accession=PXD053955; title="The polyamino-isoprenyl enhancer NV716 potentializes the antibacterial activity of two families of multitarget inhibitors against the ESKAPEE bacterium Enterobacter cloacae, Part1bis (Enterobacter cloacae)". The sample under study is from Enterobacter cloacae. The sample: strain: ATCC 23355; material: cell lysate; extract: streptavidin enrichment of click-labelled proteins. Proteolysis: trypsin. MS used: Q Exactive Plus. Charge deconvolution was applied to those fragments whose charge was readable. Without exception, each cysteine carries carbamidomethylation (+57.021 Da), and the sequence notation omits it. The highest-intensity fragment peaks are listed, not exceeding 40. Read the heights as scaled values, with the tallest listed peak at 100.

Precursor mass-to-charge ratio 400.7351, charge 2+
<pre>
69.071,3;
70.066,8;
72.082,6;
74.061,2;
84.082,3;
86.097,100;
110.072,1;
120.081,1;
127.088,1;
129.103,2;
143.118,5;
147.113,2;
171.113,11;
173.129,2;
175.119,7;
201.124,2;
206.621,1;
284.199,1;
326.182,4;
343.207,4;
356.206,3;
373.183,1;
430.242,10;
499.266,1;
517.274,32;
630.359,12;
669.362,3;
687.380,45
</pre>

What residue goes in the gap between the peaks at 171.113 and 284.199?
gap=113.086; residue=leucine or isoleucine (L/I); residue mass=113.084

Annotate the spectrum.
Imm-P at 70.066, Imm-L/I at 86.097, a2 at 143.118, b2 at 171.113, LS-CO internal at 173.129, y1 at 175.119, LS internal at 201.124, y4-H2O 2+ at 206.621, b3 at 284.199, y3-NH3 at 326.182, y3 at 343.207, y4 at 430.242, y5-H2O at 499.266, y5 at 517.274, y6 at 630.359, y7 at 687.380

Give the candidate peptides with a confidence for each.
IGLSSPAR
Assignment confidence: 0.99

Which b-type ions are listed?
b2 and b3.

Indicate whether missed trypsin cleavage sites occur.
The peptide contains none.

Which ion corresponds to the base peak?
Ion Imm-L/I is the peak at m/z 86.097: the immonium ion of leucine or isoleucine.